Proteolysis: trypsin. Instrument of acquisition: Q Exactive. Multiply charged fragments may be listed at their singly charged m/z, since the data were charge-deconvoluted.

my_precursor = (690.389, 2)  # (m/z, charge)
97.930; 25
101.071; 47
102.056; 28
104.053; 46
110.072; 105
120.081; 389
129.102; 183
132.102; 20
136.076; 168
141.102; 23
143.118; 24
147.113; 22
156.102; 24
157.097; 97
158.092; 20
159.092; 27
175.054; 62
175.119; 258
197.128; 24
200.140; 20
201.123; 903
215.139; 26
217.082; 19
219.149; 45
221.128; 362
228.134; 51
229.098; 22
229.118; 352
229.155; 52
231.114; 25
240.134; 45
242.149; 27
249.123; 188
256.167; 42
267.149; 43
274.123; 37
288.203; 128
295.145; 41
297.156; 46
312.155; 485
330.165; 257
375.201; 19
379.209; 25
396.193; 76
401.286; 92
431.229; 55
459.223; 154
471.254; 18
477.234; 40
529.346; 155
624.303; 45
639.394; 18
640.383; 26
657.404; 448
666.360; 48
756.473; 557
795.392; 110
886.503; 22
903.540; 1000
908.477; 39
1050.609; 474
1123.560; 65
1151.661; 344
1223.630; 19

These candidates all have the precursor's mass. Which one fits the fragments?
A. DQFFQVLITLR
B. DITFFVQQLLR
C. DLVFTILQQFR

B, sequence DITFFVQQLLR. Number of matched b and y ions: 2 for A, 13 for B and 3 for C.

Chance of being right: 99%
Interpreted peaks:
903.54 → y7
201.12 → a2
756.47 → y6
312.16 → b3-H2O
1050.61 → y8
657.40 → y5
120.08 → imm. F
221.13 → internal-TF-CO
229.12 → b2
1151.66 → y9
175.12 → y1
330.17 → b3
249.12 → internal-TF
529.35 → y4
459.22 → b4-H2O
288.20 → y2
401.29 → y3
396.19 → internal-TFF
228.13 → internal-VQ
101.07 → imm. Q
624.30 → b5
267.15 → internal-FF-CO
295.15 → internal-FF
477.23 → b4
242.15 → internal-QL
215.14 → internal-IT
640.38 → y5-NH3
231.11 → internal-TF-H2O
197.13 → internal-IT-H2O
158.09 → y1-NH3
200.14 → internal-VQ-CO
375.20 → internal-FVQ